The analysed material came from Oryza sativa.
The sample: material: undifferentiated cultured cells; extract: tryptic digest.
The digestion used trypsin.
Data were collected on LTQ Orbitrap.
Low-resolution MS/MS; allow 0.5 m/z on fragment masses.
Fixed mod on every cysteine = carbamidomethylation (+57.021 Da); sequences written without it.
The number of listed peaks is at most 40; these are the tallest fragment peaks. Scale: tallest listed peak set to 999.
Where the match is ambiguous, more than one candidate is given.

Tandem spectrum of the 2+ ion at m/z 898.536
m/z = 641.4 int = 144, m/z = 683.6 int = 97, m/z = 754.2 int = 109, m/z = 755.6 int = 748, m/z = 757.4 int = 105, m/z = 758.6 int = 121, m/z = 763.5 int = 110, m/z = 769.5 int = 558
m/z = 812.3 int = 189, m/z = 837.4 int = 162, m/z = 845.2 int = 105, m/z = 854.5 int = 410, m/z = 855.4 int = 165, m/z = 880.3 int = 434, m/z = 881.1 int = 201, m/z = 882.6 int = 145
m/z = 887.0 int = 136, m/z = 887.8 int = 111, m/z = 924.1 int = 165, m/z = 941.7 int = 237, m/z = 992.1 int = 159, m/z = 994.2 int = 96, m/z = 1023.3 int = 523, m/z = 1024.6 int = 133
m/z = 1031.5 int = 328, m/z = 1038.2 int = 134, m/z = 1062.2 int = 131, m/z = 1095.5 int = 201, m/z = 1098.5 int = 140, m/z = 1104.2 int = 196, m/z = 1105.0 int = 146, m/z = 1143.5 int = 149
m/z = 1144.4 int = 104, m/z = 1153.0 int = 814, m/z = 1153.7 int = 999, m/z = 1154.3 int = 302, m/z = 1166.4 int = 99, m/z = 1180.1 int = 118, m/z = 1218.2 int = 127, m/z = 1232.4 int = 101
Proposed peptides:
1) VAVASALAATSVPSLVLAR (confidence 0.90)
Modified residues: none
Bonds covered: 4 of 18
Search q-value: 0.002
Neutral mass: 1795.057 Da
What each peak is:
y7 755.6
y8 854.5
y9 941.7
y8 13C 855.4
y6-NH3 641.4
b8 683.6